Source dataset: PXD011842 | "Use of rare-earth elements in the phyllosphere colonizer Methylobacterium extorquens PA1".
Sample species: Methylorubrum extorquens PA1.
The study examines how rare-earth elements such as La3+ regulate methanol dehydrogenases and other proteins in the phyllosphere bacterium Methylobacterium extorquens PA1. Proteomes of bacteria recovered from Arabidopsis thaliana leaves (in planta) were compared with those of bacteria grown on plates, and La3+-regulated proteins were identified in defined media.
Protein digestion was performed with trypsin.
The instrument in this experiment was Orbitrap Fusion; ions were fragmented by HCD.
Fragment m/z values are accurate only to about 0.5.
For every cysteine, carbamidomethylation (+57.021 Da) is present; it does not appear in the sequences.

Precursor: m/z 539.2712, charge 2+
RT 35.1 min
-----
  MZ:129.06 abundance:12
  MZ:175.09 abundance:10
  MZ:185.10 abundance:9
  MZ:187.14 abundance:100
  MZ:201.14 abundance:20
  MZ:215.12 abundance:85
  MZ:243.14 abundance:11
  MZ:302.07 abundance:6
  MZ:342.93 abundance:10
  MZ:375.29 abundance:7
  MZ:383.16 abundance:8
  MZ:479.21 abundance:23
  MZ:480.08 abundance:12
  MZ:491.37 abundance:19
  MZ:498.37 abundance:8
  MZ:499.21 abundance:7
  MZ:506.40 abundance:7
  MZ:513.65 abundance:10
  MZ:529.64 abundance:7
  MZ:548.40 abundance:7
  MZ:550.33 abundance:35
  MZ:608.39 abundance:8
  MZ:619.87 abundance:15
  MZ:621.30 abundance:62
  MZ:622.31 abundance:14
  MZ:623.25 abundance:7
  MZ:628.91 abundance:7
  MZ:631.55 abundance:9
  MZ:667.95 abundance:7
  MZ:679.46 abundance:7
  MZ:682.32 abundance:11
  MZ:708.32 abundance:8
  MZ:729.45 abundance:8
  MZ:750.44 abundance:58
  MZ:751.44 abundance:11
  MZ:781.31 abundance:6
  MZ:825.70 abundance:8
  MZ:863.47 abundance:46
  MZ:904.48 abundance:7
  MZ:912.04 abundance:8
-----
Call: TLLEAASCGR
ID confidence: 99%
Other possibilities: none
Chemical formula: C43H76N14O16S | Theoretical neutral mass: 1076.5284 Da | Share of listed intensity explained: 63% | Cleavages seen: 6 of 9 | Measured neutral mass: 1076.528 Da | Residues whose order the peaks leave open: T1-L2, S7-G9
Peaks accounted for:
| m/z | ion |
|---|---|
| 175.09 | y1 |
| 187.14 | a2 |
| 215.12 | b2 |
| 375.29 | y3-NH3 |
| 479.21 | y4 |
| 550.33 | y5 |
| 621.30 | y6 |
| 622.31 | y6 iso1 |
| 750.44 | y7 |
| 751.44 | y7 iso1 |
| 863.47 | y8 |